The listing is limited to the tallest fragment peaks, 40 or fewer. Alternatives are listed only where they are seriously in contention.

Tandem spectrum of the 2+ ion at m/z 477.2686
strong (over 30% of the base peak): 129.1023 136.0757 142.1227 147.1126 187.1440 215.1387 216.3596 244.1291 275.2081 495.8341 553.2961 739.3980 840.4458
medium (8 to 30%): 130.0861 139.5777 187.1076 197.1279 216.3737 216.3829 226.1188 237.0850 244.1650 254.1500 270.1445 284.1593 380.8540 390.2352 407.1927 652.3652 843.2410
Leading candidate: ITSVYDKK - firm, 99%
Modified residues: none
Chemical formula: C43H72N10O14
Calculated monoisotopic mass: 952.5229 Da
Precursor mass error: -0.3 ppm
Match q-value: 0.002
Order not shown by the fragments: none
Fragment assignments: y1-18 at 129.1023, y1-17 at 130.0861, imm. Y at 136.0757, y1 at 147.1126, internal-SV at 187.1076, a2 at 187.1440, b2-18 at 197.1279, b2 at 215.1387, internal-DK at 244.1291, y2 at 275.2081, b3-18 at 284.1593, y3 at 390.2352, internal-YDK at 407.1927, y4 at 553.2961, y5 at 652.3652, y6 at 739.3980, y7 at 840.4458

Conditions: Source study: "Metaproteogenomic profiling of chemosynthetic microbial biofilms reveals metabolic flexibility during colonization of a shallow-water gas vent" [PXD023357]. Sample details: organism: microbial mat metagenome (Epsilon- and Gammaproteobacteria); material: filamentous microbial biofilm; setting: shallow-water marine gas vent, about 3 m depth; extract: total protein, Laemmli buffer and urea, in-gel trypsin digest; method: label-free nanoLC-MS/MS, C18, Q Exactive HF, data-dependent acquisition. Digest: trypsin.